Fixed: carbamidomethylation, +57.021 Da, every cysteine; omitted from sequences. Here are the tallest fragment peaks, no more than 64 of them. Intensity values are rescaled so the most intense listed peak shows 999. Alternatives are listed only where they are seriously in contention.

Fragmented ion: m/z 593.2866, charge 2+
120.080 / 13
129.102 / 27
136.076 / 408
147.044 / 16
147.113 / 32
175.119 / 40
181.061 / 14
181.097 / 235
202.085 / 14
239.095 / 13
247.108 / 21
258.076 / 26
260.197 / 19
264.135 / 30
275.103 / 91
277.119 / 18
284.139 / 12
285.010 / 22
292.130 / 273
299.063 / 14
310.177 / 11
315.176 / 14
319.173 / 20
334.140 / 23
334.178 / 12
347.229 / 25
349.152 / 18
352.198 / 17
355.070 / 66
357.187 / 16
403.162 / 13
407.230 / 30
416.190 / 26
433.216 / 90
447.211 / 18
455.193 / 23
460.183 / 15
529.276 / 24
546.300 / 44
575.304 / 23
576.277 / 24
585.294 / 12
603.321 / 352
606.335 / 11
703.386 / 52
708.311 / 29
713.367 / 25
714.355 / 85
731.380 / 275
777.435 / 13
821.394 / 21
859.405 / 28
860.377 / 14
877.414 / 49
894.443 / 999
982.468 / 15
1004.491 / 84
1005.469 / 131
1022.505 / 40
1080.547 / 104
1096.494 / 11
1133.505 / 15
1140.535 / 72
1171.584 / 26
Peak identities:
m/z 175.119: y1
m/z 319.173: y3
m/z 433.216: y4
m/z 546.300: y5
m/z 603.321: y6
m/z 731.380: y7
m/z 894.443: y8
m/z 1022.505: y9
m/z 292.130: b2
m/z 455.193: b3
m/z 416.190: y4-17
m/z 529.276: y5-17
m/z 713.367: y7-18
m/z 714.355: y7-17
m/z 357.187: y7-18(2+)
m/z 877.414: y8-17
m/z 1004.491: y9-18
m/z 1005.469: y9-17
m/z 275.103: b2-17
m/z 264.135: a2
m/z 349.152: YQG internal
m/z 136.076: imm(Y)
Proposed sequence: YQYQGINSGR
Reliability: 99%
Other candidates: none in contention
Precursor mass error: +1.0 ppm; Bonds covered: 8 of 9; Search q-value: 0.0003; Measured neutral mass: 1184.559 Da; Stretches of unproven order: S8-G9

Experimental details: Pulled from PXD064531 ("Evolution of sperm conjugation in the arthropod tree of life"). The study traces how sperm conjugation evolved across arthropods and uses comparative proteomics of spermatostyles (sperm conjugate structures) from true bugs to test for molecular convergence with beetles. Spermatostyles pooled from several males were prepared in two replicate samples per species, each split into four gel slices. Sample details: organism: Cuerna striata; material: spermatostyles (pooled from several males); extract: SDS-PAGE gel slice, in-gel tryptic digest; fraction: gel slice 2. The sample was digested using trypsin. Acquisition instrument: Orbitrap Fusion Lumos.